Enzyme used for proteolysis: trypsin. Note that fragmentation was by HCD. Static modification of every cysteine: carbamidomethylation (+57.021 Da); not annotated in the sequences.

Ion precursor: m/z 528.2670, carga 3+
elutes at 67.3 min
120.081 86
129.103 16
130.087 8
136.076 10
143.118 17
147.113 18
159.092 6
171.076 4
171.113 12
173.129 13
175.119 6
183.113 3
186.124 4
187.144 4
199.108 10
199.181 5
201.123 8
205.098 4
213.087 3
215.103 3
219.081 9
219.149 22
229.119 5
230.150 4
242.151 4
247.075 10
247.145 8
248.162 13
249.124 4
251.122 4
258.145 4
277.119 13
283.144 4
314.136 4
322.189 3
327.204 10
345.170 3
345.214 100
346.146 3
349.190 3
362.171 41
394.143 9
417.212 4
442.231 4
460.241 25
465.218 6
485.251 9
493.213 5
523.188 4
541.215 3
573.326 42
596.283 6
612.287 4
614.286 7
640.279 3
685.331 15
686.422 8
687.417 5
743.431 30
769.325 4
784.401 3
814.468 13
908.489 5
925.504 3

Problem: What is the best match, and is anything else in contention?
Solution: {"FVDMFEAGIIDPTK": "99%"}

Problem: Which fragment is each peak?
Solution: 345.214 = y3, 120.081 = imm F, 573.326 = y5, 362.171 = b3, 743.431 = y7, 460.241 = y4, 219.149 = a2, 147.113 = y1, 143.118 = int(GI-CO), 129.103 = y1-H2O, 248.162 = y2, 814.468 = y8, 277.119 = int(FE), 171.113 = int(GI), 199.108 = int(PT), 327.204 = y3-H2O, 247.075 = int(DM), 394.143 = int(DMF), 219.081 = int(DM-CO), 247.145 = b2, 201.123 = int(ID-CO), 130.087 = y1-NH3, 465.218 = a4, 229.119 = int(ID), 493.213 = b4, 523.188 = int(DMFE), 612.287 = a5, 249.124 = int(FE-CO), 230.150 = y2-H2O, 769.325 = b6, 442.231 = y4-H2O, 242.151 = int(AGI), 314.136 = int(DPT), 640.279 = b5, 213.087 = int(DP), 925.504 = y9-H2O, 346.146 = int(VDM), 215.103 = int(VD)

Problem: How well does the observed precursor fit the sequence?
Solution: Using the theoretical m/z of 528.2656, one obtains an error of +2.7 ppm.

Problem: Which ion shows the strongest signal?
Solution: mz=345.214; ion=y3; description=the last 3 residues (PTK), charge 1+

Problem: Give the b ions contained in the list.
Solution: b2, b3, b4, b5 and b6.

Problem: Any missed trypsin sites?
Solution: Zero.